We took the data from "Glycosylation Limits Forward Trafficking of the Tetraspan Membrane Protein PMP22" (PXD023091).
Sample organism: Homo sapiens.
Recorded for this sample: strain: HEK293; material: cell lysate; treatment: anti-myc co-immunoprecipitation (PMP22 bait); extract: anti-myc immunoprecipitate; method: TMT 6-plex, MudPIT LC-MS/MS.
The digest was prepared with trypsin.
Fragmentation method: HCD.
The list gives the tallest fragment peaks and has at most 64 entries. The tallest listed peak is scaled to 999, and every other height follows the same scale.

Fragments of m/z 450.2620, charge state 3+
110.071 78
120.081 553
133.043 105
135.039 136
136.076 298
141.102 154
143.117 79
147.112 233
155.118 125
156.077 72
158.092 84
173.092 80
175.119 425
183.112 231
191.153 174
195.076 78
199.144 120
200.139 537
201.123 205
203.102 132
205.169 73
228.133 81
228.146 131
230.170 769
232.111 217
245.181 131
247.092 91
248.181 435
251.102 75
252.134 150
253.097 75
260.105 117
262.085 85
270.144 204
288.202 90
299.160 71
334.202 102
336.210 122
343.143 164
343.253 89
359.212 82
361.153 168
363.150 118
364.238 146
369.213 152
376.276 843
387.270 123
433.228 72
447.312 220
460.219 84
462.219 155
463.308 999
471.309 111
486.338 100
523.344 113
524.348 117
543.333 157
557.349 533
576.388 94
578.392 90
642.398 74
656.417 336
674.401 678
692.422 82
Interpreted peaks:
376.276,y1
463.308,y2
576.388,y3
201.123,b2
361.153,b3
460.219,b4
674.401,y4-NH3
183.112,b2-H2O
343.143,b3-H2O
133.043,imm C(cam)
230.170,intact tag
First choice: VTC[+57.0215]VVVDISK[+229.1629] (firm, 99%)
Chemical formula: C56[13C]4H106N13[15N]O18S
Calculated monoisotopic mass: 1347.7635 Da
Bonds covered: 6 of 9
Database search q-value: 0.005
Observed mass: 1347.764 Da
Order taken from the database: V1-T2, V5-D7